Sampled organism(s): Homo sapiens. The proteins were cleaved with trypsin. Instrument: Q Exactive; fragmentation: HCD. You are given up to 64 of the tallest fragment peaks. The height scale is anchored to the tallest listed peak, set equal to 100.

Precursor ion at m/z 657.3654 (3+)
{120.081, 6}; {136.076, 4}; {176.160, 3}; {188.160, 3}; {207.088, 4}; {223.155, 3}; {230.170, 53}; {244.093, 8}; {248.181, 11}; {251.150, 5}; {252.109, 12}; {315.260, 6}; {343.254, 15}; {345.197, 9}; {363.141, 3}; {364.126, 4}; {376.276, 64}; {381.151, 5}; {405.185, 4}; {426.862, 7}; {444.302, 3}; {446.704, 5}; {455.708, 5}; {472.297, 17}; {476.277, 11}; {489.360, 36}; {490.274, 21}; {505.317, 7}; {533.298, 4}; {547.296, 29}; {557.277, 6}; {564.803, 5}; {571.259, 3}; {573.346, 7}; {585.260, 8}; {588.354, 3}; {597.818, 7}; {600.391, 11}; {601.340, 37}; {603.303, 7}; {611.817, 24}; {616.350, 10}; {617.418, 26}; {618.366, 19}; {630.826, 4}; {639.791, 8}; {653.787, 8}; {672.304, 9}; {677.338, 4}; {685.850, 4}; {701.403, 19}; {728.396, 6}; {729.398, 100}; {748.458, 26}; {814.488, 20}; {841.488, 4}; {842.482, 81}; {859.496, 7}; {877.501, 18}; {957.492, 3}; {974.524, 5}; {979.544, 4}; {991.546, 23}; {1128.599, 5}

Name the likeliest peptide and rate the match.
[TMT6plex]-LEEQLHNEMQLK[TMT6plex] [99%]

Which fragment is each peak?
mz,ion
223.155,int LH-CO
230.170,tag ion
244.093,int NE
251.150,int LH
252.109,int HN
315.260,a1
343.254,b1
363.141,int HNE-H2O
376.276,y1
381.151,int HNE
444.302,a2
472.297,b2
489.360,y2
490.274,b6++
547.296,b7++
564.803,y7++
573.346,a3
600.391,y3-NH3
601.340,b3
603.303,b8-NH3++
611.817,b8++
617.418,y3
677.338,b9++
701.403,a4
729.398,b4
748.458,y4
814.488,a5
842.482,b5
859.496,y5-H2O
877.501,y5
974.524,y6-NH3
979.544,b6
991.546,y6
1128.599,y7